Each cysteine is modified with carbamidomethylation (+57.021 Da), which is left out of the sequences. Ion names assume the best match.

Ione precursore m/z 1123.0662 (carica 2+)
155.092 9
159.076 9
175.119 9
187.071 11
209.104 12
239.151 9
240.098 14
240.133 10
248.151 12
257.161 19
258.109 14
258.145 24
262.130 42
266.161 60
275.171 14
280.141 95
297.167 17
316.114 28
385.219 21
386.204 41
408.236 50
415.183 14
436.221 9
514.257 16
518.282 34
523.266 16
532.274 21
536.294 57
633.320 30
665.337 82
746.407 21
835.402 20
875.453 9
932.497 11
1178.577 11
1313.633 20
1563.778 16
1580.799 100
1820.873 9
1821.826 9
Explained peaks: 275.171 -> y2, 532.274 -> y4, 633.320 -> y5, 746.407 -> y6, 875.453 -> y7, 1313.633 -> y11, 1580.799 -> y14, 280.141 -> b3, 408.236 -> b4, 536.294 -> b5, 665.337 -> b6, 932.497 -> b9, 257.161 -> y2-H2O, 258.145 -> y2-NH3, 385.219 -> y3-H2O, 386.204 -> y3-NH3, 514.257 -> y4-H2O, 1563.778 -> y14-NH3, 1820.873 -> y16-NH3, 262.130 -> b3-H2O, 518.282 -> b5-H2O, 209.104 -> int. AH, 240.098 -> int. QE-H2O, 258.109 -> int. QE, 266.161 -> int. HK, 523.266 -> int. HKQE
Leading candidate: AAHKQEPGLGFSFELTEQQK
Confidence: almost certain
Modified residues: none
Formula: C100H153N27O32
Calculated mass: 2244.1175 Da
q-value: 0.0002
Residues the ladder does not order: A1-H3, P7-L9, G10-F13, E17-Q18, Q19-K20

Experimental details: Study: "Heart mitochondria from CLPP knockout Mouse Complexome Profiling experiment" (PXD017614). The sample comes from Mus musculus. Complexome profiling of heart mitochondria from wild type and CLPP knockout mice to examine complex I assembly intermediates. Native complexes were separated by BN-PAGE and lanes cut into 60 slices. Conditions of this sample: material: heart mitochondria; extract: digitonin, BN-PAGE gel slices. Protein cleavage by trypsin. Mass spectrometer: Q Exactive. Note that fragments of known charge are reported as if singly charged.